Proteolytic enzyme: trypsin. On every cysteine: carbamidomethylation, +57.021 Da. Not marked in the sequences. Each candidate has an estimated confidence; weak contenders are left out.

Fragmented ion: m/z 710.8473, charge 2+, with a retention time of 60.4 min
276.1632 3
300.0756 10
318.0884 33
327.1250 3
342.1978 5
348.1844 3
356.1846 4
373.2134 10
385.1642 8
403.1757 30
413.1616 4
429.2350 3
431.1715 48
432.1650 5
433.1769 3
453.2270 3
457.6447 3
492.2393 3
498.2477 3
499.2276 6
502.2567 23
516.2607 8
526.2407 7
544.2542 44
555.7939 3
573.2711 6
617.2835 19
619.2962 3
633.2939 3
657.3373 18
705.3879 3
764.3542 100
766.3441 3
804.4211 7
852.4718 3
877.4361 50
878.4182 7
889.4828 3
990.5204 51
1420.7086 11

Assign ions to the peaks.
276.1632 = y2 +TR | 373.2134 = y3 +P | 502.2567 = y4 +E | 617.2835 = y5 +D | 764.3542 = y6 +F | 877.4361 = y7 +I | 990.5204 = y8 +L | 318.0884 = b3 +DSD | 431.1715 = b4 +I | 544.2542 = b5 +L | 657.3373 = b6 +I | 804.4211 = b7 +F | 356.1846 = y3-NH3 | 300.0756 = b3-H2O | 413.1616 = b4-H2O | 526.2407 = b5-H2O | 403.1757 = a4 | 516.2607 = a5 | 342.1978 = internal DIL

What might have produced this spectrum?
DSDILIFDEPTR
Confidence: firm

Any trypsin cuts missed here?
None present.

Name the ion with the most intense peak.
The ion observed at m/z 764.3542 is y6. It represents the last 6 residues (FDEPTR), charge 1+.